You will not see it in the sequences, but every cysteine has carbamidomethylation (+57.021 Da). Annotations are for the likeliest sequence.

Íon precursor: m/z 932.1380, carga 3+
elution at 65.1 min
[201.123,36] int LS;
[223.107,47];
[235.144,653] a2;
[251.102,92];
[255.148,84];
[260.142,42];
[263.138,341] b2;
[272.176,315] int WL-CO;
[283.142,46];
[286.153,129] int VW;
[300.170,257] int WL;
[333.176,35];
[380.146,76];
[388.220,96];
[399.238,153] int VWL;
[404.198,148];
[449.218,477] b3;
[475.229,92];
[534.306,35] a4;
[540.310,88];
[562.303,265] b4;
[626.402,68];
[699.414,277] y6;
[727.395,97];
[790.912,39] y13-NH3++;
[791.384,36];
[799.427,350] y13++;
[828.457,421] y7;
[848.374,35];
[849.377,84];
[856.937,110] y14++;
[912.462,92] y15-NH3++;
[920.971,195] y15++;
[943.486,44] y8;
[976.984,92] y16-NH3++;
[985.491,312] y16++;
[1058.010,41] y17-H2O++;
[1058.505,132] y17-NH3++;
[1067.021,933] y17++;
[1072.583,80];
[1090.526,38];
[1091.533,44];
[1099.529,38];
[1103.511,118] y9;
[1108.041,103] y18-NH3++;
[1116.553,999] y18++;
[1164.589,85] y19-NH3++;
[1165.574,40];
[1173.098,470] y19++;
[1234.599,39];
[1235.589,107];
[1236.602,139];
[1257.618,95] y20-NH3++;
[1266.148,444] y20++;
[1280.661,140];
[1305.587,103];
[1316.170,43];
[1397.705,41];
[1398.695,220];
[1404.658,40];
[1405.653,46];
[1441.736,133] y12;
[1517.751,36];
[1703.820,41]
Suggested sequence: YVWLVYEQDRPLKCDEPILSNR picked at isotope +1 (prob. 0.90)
Monoisotopic mass: 2792.3956 Da; Intensity explained: 77%; Protein's organism: Homo sapiens; Measured neutral mass: 2793.392 Da (M+1 peak)

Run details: Taxonomy: Homo sapiens. Conditions of this sample: clinical group: rheumatoid arthritis; material: CD8+ T cells; treatment: tocilizumab; time: 4 months; method: LC-MS/MS Q Exactive. The proteins were cleaved with trypsin. Fragmentation method: HCD.